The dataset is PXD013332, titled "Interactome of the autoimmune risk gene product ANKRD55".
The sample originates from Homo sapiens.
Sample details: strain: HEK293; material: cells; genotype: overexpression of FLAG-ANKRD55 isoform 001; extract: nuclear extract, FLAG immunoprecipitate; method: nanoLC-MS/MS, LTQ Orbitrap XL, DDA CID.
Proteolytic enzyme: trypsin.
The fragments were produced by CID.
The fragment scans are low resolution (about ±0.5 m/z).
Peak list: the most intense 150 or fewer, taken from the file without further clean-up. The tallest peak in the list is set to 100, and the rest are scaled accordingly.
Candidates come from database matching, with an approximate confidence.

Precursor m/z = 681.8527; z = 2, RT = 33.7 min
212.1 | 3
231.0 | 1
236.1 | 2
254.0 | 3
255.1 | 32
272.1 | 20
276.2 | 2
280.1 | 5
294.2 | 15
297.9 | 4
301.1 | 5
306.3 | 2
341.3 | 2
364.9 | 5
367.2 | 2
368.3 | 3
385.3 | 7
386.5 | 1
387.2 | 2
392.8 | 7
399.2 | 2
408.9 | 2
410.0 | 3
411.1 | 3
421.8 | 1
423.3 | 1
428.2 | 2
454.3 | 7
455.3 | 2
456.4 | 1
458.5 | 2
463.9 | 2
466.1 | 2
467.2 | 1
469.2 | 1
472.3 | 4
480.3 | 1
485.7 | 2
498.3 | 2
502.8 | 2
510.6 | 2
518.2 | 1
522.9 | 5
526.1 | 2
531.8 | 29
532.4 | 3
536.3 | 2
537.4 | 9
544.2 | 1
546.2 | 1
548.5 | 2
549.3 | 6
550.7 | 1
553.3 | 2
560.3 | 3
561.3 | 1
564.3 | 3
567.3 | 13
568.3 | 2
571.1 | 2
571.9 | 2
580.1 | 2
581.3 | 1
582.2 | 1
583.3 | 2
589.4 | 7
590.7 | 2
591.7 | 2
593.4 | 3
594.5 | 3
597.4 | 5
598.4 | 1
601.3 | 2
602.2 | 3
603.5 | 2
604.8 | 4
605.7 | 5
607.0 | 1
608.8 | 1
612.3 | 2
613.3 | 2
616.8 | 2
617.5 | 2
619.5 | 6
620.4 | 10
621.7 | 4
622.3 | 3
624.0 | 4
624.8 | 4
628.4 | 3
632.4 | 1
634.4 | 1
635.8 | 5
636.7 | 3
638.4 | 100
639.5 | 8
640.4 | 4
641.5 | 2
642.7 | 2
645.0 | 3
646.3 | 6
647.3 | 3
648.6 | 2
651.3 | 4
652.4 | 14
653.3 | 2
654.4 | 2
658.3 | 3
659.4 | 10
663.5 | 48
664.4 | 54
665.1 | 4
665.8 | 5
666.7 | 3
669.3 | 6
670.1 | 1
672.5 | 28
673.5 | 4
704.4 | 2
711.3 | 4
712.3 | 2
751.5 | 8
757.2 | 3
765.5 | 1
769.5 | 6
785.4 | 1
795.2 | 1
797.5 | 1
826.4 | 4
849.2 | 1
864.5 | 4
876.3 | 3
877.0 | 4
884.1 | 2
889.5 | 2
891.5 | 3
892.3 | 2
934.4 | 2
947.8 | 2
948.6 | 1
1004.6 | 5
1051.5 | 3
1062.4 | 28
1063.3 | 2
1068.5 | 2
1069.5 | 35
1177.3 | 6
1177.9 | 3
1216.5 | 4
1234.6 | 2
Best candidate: [Carbamidomethyl]-GADPTLVDKDFK
Certainty: 65%
Lower-ranked matches: none
Precursor neutral mass: 1361.691 Da
Labelled peaks: y2 = 294.2, b3 = 301.1, y9++ = 531.8, y4 = 537.4, b6 = 612.3, y5 = 652.4, y5 13C = 653.3, b7 = 711.3, b7 13C = 712.3, y6 = 751.5, b8 = 826.4, y7 = 864.5, b10-H2O = 1051.5, y9 = 1062.4, y9 13C = 1063.3, b10 = 1069.5, b11 = 1216.5